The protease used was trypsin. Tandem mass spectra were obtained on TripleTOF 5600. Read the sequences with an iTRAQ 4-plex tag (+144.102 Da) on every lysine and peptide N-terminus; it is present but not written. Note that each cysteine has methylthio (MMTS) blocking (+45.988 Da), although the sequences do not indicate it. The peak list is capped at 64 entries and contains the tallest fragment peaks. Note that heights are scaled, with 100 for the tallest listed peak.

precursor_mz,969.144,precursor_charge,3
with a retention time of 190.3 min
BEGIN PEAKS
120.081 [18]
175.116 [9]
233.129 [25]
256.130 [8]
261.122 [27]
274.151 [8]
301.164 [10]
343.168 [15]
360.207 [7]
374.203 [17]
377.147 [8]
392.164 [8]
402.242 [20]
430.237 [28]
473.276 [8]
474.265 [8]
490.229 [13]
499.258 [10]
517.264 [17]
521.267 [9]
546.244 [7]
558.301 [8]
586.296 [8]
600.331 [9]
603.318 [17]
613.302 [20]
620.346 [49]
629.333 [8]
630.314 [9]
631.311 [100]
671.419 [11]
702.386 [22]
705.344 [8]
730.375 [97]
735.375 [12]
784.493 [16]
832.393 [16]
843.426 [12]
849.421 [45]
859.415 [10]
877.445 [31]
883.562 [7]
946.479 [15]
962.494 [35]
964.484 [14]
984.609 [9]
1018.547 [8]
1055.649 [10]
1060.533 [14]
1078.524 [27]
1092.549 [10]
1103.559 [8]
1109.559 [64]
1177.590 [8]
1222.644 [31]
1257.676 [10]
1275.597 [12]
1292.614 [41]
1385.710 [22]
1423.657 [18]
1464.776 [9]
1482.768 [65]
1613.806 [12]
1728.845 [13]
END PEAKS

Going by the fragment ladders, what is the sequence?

The uncharged mass of the precursor at m/z 969.144 (3+) is 2904.410 Da.

y ions in order from the C-terminus, measured from water plus a proton (19.018):
y1 175.116: +156.098 = R
y? 473.276: +298.160 = an open gap
y? 620.346: +147.070 = F
y? 735.375: +115.029 = D
y? 849.421: +114.046 = N
y? 962.494: +113.073 = L/I
y? 1109.559: +147.065 = F
y? 1222.644: +113.085 = L/I
y? 1385.710: +163.066 = Y
y? 1482.768: +97.058 = P
y? 1613.806: +131.038 = M
y? 1728.845: +115.039 = D
How far from the last y ion to MH+? 1176.57 = an open gap

b series (read from the N-terminus; start 1.007, a proton):
b1 274.151: +273.144 = E with the terminal +144.10
b? 430.237: +156.086 = a gap that fits R, or G + V (order open)
b? 517.264: +87.027 = S
b? 631.311: +114.047 = N
b? 730.375: +99.064 = V
b? 877.445: +147.070 = F
b? 964.484: +87.039 = S
b? 1078.524: +114.040 = N
b? 1177.590: +99.066 = V
b? 1292.614: +115.024 = D
b? 1423.657: +131.043 = M

Partial sequence: E{156.086}SNVFSNVDMPYLFLNDF{298.160}R. L is written for L/I.

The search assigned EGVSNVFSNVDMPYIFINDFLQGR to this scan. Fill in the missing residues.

The gap of 156.086 is GV, calculated 156.090.
The gap of 298.160 is LQG, calculated 298.164.
The whole peptide comes to 2904.424 Da, against 2904.410 measured.

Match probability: 99%
Identified fragments:
- 175.116: y1+
- 473.276: y4+
- 620.346: y5+
- 735.375: y6+
- 849.421: y7+
- 962.494: y8+
- 1109.559: y9+
- 1222.644: y10+
- 1385.710: y11+
- 1482.768: y12+
- 1613.806: y13+
- 1728.845: y14+
- 274.151: b1+
- 430.237: b3+
- 517.264: b4+
- 631.311: b5+
- 730.375: b6+
- 877.445: b7+
- 964.484: b8+
- 1078.524: b9+
- 1177.590: b10+
- 1292.614: b11+
- 1423.657: b12+
- 343.168: y3-NH3+
- 603.318: y5-NH3+
- 832.393: y7-NH3+
- 1092.549: y9-NH3+
- 1464.776: y12-H2O+
- 499.258: b4-H2O+
- 613.302: b5-H2O+
- 946.479: b8-H2O+
- 1060.533: b9-H2O+
- 1275.597: b11-NH3+
- 402.242: a3+
- 702.386: a6+
- 233.129: int PY-CO
- 261.122: int PY
- 374.203: int PYI
- 392.164: int MPY
- 490.229: int FIND
- 120.081: imm(F)